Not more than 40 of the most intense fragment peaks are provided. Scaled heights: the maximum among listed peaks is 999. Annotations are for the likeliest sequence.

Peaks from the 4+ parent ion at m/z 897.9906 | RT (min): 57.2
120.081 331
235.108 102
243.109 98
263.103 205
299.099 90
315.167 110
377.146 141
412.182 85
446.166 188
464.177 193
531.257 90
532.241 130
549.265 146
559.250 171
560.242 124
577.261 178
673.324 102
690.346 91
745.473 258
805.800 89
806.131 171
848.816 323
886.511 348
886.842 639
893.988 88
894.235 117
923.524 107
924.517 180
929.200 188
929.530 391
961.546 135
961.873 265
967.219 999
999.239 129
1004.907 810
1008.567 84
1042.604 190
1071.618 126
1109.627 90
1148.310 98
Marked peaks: 745.473 y12^2; 805.800 y20^3; 848.816 y21^3; 886.511 y22^3; 929.200 y23^3; 967.219 y24^3; 1004.907 y25^3; 1042.604 y26^3; 1071.618 y27^3; 1109.627 y28^3; 263.103 b2; 377.146 b3; 464.177 b4; 577.261 b5; 690.346 b6; 446.166 b4-H2O; 559.250 b5-H2O; 560.242 b5-NH3; 673.324 b6-NH3; 235.108 a2; 549.265 a5; 243.109 internal-NQ; 315.167 internal-NSL; 120.081 F immonium; 806.131 y20^3 13C; 886.842 y22^3 13C; 929.530 y23^3 13C
Suggested sequence: FDNSLINQIENLNIQVEDIRIRAILSTYRK (good)
Modifications: none; Molecular formula: C158H262N46O49; Calculated monoisotopic mass: 3587.9424 Da; Error: -2.5 ppm; Share of listed intensity explained: 81%; Source protein: Lysyl oxidase homolog 2 (LOXL2, Q9Y4K0); Residues: 168-197; Protein's organism: Homo sapiens; Measured neutral mass: 3587.933 Da; Order taken from the database: F1-D2, N11-D18, I19-K30

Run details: Sample source (organism): Homo sapiens. Digested with trypsin. The fragmentation method was HCD.